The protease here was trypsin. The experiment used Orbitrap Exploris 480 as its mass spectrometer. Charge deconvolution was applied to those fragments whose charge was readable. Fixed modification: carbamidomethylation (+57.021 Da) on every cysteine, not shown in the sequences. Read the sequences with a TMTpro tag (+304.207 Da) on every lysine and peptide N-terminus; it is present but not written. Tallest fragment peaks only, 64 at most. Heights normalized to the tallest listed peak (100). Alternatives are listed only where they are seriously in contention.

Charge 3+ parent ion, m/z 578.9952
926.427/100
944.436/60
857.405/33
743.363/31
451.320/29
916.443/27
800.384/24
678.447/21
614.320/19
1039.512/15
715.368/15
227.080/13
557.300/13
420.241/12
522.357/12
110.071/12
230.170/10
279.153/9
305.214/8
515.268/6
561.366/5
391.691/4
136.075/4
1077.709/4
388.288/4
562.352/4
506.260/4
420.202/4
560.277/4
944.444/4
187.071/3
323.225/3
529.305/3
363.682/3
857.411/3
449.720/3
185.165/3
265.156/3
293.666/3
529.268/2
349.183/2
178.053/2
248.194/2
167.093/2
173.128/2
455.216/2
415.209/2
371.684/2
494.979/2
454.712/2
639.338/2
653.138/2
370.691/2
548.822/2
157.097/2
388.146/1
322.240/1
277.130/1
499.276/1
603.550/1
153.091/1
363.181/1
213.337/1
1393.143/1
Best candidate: DHGEGGSLVGAK
Match confidence: 0.99
Modified residues: only the fixed ones | Formula: C62[13C]14H125N17[15N]4O24 | Error: +4.6 ppm | Matched intensity: 81% | Bonds covered: 10 of 11 | Neutral mass: 1733.964 Da | Stretches of unproven order: V9-G10
Annotation: 110.071 is Imm-H | 157.097 is int. VG | 187.071 is int. GE | 279.153 is b2(2+) | 305.214 is intact tag | 363.181 is b4-H2O(2+) | 391.691 is b5-H2O(2+) | 420.202 is b6-H2O(2+) | 420.241 is b1 | 451.320 is y1 | 522.357 is y2 | 529.268 is b8(2+) | 529.305 is a2 | 557.300 is b2 | 561.366 is y3-H2O | 562.352 is y3-NH3 | 614.320 is b3 | 678.447 is y4 | 715.368 is a4 | 743.363 is b4 | 800.384 is b5 | 857.405 is b6 | 916.443 is a7 | 926.427 is b7-H2O | 944.436 is b7 | 1039.512 is b8-H2O